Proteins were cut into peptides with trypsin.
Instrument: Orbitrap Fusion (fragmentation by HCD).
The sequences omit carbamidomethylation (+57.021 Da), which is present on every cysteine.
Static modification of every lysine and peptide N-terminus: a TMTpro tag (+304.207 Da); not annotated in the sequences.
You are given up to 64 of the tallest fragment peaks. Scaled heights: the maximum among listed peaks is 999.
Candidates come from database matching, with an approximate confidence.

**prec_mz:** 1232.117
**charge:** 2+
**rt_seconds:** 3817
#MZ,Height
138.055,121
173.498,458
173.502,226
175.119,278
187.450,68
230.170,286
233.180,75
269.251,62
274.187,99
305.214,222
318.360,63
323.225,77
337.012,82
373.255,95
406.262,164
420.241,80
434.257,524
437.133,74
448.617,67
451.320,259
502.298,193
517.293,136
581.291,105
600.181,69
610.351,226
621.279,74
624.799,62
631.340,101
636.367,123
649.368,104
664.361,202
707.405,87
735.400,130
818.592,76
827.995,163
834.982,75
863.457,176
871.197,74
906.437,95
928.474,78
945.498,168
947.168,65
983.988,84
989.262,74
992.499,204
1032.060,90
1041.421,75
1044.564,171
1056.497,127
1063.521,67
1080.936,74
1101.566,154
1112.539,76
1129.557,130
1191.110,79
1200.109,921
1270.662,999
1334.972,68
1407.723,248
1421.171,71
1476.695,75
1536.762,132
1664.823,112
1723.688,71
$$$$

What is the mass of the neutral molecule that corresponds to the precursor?
Neutral mass: 2462.219 Da; formula: (m/z − 1.00728) × 2.

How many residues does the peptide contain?
Residue count: 18.

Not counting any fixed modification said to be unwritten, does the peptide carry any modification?
Affirmative: oxidation on M2.

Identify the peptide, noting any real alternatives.
EM[+15.9949]FAQEHPEVNSLEEVVR 90%

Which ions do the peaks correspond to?
mz,ion
175.119,y1
274.187,y2
305.214,cleaved tag
373.255,y3
406.262,a1
434.257,b1
502.298,y4
517.293,b2-CH4SO
581.291,b2
631.340,y5
664.361,b3-CH4SO
735.400,b4-CH4SO
863.457,b5-CH4SO
928.474,y8-NH3
945.498,y8
992.499,b6-CH4SO
1044.564,y9
1056.497,b6
1129.557,b7-CH4SO
1200.109,prec-CH4SO++
1270.662,y11
1407.723,y12
1536.762,y13
1664.823,y14

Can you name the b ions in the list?
b1, b2 and b6.

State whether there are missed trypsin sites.
It has none.

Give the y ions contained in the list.
y1, y2, y3, y4, y5, y8, y9, y11, y12, y13 and y14.